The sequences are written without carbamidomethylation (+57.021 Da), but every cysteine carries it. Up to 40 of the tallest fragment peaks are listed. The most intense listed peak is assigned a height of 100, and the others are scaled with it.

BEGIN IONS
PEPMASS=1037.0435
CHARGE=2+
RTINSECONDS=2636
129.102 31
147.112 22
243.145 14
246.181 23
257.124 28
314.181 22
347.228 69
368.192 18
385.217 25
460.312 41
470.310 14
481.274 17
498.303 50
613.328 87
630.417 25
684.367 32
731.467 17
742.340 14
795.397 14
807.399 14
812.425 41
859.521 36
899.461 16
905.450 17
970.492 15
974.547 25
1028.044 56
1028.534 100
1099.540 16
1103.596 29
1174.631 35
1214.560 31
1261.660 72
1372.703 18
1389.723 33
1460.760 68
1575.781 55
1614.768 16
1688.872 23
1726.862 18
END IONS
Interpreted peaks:
ion	m/z
y1	147.112
y2	246.181
y3	347.228
y4	460.312
y6	630.417
y7	731.467
y8	859.521
y9	974.547
y10	1103.596
y11	1174.631
y12	1261.660
y13	1389.723
y14	1460.760
y15	1575.781
y16	1688.872
b2	243.145
b3	314.181
b4	385.217
b5	498.303
b6	613.328
b7	684.367
b8	812.425
b9	899.461
b10	970.492
b11	1099.540
b12	1214.560
b16^2+	807.399
b17	1726.862
y1-18	129.102
y13-17	1372.703
b4-17	368.192
b5-17	481.274
b8-17	795.397
b15-17^2+	742.340
b18-18^2+	905.450
a5	470.310
precursor-18^2+	1028.044
precursor-17^2+	1028.534
NAA internal	257.124
Possible identities: {"KNAALDAQSAEDQTGLLTVK": "very high, 99%"}
Chemical formula: C87H149N25O33; Theoretical neutral mass: 2072.0750 Da; Error: -1.2 ppm; Explained intensity: 99%; Backbone bonds with an ion: 17 of 19; Precursor neutral mass: 2072.072 Da; Order not fixed by the main ion series: K1-N2, G15-L16

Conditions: Material from Homo sapiens was analysed. For digestion, trypsin was used. Fragment ions were generated by HCD.